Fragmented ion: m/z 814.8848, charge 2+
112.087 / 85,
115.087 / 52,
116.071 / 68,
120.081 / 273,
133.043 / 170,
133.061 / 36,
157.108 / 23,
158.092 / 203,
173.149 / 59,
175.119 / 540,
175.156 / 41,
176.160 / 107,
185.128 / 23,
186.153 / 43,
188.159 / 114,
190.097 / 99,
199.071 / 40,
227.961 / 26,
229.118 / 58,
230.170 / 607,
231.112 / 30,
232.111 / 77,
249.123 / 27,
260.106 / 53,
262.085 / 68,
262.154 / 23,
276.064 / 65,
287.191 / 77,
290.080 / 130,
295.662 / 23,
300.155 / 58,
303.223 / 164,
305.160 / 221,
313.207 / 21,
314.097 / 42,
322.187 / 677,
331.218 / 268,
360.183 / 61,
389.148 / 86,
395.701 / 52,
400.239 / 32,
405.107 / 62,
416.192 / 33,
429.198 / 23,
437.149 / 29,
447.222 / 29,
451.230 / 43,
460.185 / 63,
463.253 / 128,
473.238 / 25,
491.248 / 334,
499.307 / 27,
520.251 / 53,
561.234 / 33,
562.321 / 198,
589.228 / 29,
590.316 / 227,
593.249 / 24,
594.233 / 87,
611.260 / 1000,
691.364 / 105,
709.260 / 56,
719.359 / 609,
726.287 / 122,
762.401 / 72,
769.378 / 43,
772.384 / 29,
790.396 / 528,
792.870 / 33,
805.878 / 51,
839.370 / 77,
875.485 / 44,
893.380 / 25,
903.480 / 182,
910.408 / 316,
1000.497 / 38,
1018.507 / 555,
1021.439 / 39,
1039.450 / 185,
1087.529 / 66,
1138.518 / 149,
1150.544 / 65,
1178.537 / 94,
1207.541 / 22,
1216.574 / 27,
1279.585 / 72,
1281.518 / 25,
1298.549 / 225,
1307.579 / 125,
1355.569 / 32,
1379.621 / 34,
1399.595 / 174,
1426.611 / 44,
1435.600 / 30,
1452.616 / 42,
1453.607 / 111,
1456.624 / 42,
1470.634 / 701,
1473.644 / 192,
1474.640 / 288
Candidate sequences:
1) [TMT6plex]-TC[Carbamidomethyl]VEALDC[Carbamidomethyl]EFR | 99%
Elemental formula: C65[13C]4H110N17[15N]O23S2
Calculated mass: 1627.7537 Da
Bonds covered: 10 of 10
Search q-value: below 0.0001
Observed mass: 1627.755 Da
Peak annotations: 112.09 imm R-NH3 | 120.08 imm F | 133.04 imm C(cam) | 157.11 y1-H2O | 158.09 y1-NH3 | 175.12 y1 | 185.13 int. AL | 229.12 int. VE | 230.17 tag ion | 232.11 int. C[Carbamidomethyl]V-CO | 260.11 int. C[Carbamidomethyl]V | 262.09 int. C[Carbamidomethyl]E-CO | 276.06 int. DC[Carbamidomethyl] | 290.08 int. C[Carbamidomethyl]E | 300.16 int. VEA | 303.22 a1 | 305.16 y2-NH3 | 322.19 y2 | 331.22 b1 | 389.15 int. C[Carbamidomethyl]VE | 405.11 int. DC[Carbamidomethyl]E | 429.20 int. EALD | 437.15 int. C[Carbamidomethyl]EF | 451.23 y3 | 460.19 int. C[Carbamidomethyl]VEA | 463.25 a2 | 473.24 b2-H2O | 491.25 b2 | 562.32 a3 | 590.32 b3 | 593.25 y4-H2O | 594.23 y4-NH3 | 611.26 y4 | 691.36 a4 | 709.26 y5-NH3 | 719.36 b4 | 726.29 y5 | 762.40 a5 | 772.38 b5-H2O | 790.40 b5 | 805.88 precursor-H2O^2 | 839.37 y6 | 875.49 a6 | 893.38 y7-NH3 | 903.48 b6 | 910.41 y7 | 1000.50 b7-H2O | 1018.51 b7 | 1021.44 y8-H2O | 1039.45 y8 | 1138.52 y9 | 1150.54 a8 | 1178.54 b8 | 1279.59 a9 | 1281.52 y10-NH3 | 1298.55 y10 | 1307.58 b9

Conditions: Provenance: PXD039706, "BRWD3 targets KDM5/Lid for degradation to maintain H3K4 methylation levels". Sample from Drosophila melanogaster. The sample: material: embryos; time: 18-24 h after egg laying; extract: anti-HA immunoprecipitation; mixed conditions: BRWD3-HA IP and Oregon-R control IP, 3 replicates each. The digest was prepared with trypsin. Instrument = Orbitrap Fusion; fragmentation = HCD.